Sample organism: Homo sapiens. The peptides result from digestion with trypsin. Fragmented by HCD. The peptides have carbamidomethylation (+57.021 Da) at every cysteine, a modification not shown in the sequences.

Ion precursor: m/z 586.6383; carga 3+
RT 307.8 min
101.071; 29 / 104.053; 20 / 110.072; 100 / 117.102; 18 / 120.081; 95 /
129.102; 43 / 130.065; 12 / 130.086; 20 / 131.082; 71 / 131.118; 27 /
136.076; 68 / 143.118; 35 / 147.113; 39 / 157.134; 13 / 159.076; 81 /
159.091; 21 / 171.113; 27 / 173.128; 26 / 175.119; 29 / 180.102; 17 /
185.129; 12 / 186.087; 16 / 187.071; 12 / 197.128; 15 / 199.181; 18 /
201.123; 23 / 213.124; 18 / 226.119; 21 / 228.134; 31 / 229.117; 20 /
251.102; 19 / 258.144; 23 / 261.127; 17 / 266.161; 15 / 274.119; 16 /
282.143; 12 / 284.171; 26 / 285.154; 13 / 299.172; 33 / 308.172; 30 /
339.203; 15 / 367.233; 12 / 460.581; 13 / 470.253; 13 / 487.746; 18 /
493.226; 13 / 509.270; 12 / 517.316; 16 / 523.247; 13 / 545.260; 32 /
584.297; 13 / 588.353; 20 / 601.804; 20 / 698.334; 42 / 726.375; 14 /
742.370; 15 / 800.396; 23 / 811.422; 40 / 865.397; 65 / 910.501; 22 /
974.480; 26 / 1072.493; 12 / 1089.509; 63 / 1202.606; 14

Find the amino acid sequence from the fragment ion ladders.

A neutral mass of 1756.893 Da follows from the precursor at m/z 586.6383 with charge 3+.

The y series is read from the C-terminus and starts from water plus a proton (19.018):
y1 147.113: +128.095 = K
y2 284.171: +137.058 = H
y3 470.253: +186.082 = W
y4 584.297: +114.044 = N
y5 698.334: +114.037 = N
y6 811.422: +113.088 = L/I
y7 974.480: +163.058 = Y
y8 1089.509: +115.029 = possibly D
y9 1202.606: +113.097 = L/I
Step from the final y ion to the whole peptide (MH+): 555.29 = an unassigned stretch

b ladder as read from the N-terminus, with a proton (1.007) as the base:
b2 159.076: +158.069 = maybe A + S, or G + T; order not shown
b3 258.144: +99.068 = V

Given the precursor mass, the b ion at 258.144 and the y ion at 1202.606 break bonds that are 298.16 apart: an unassigned stretch

That gives [gap 158.069]V[gap 298.16]L[gap 115.029]YLNNWHK; these steps do not settle the rest. I and L are not distinguished.

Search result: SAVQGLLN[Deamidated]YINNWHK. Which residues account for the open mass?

158.069: SA, 158.069 by calculation
298.16: QGL, 298.164 by calculation
115.029: N[Deamidated], 115.027 by calculation
The whole peptide comes to 1756.890 Da, against 1756.893 measured.

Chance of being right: 0.99
Matched peaks: 110.072 imm. H, 159.076 b2+, 131.082 a2+, 136.076 imm. Y, 1089.509 y8+, 129.102 y1-H2O+, 698.334 y5+, 811.422 y6+, 147.113 y1+, 143.118 internal AV-CO, 299.172 internal AVQ, 545.260 y8++, 228.134 internal VQ, 101.071 imm. Q, 171.113 internal AV, 974.480 y7+, 284.171 y2+, 201.123 internal LN[Deamidated]-CO, 258.144 b3+, 159.091 imm. W, 130.086 y1-NH3+, 601.804 y9++, 229.117 internal LN[Deamidated], 487.746 y7++, 186.087 internal QG, 742.370 y12-NH3++, 266.161 y2-H2O+, 1202.606 y9+, 470.253 y3+, 584.297 y4+, 285.154 internal VQG, 1072.493 y8-NH3+